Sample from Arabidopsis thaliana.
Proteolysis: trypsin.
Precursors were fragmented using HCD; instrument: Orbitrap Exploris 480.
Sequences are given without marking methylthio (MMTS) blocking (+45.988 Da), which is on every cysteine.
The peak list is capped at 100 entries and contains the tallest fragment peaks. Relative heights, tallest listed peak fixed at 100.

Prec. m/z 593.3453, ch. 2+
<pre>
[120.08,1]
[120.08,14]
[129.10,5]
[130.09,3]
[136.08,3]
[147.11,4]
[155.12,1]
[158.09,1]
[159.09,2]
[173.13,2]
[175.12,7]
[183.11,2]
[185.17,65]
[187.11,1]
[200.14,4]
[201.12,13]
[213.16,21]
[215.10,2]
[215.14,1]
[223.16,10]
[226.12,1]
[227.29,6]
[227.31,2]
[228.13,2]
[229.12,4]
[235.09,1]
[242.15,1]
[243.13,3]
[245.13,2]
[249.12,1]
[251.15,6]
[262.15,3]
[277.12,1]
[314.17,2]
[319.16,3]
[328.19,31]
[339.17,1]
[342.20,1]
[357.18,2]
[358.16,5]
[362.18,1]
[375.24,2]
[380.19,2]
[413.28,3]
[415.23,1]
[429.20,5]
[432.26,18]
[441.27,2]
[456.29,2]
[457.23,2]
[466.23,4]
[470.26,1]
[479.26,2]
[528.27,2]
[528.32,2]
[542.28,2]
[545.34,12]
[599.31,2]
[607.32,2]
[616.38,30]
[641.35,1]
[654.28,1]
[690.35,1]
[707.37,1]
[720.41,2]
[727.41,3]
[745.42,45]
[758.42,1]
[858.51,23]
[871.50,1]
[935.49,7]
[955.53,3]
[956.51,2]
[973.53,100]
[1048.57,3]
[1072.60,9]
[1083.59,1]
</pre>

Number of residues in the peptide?
Residue count: 11.

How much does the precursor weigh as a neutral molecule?
From (m/z − 1.00728) × 2 we get 1184.676 Da.

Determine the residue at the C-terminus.
Residue: arginine (R).

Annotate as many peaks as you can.
175.12 = y1 +R, 262.15 = y2 +S, 375.24 = y3 +L, 432.26 = y4 +G, 545.34 = y5 +L, 616.38 = y6 +A, 745.42 = y7 +E, 858.51 = y8 +I, 973.53 = y9 +D, 1072.60 = y10 +V, 213.16 = b2 +LV, 328.19 = b3 +D, 441.27 = b4 +I, 641.35 = b6 +EA, 158.09 = y1-NH3, 245.13 = y2-NH3, 415.23 = y4-NH3, 528.32 = y5-NH3, 727.41 = y7-H2O, 955.53 = y9-H2O, 956.51 = y9-NH3, 185.17 = a2, 413.28 = a4, 173.13 = internal LS-CO, 183.11 = internal LS-H2O, 187.11 = internal VD-CO, 201.12 = internal LS, 215.10 = internal VD, 215.14 = internal IE-CO, 229.12 = internal DI, 242.15 = internal ALG, 243.13 = internal IE, 314.17 = internal IEA, 358.16 = internal DIE, 429.20 = internal DIEA, 457.23 = internal VDIE

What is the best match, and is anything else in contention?
LVDIEALGLSR
ID confidence: 99%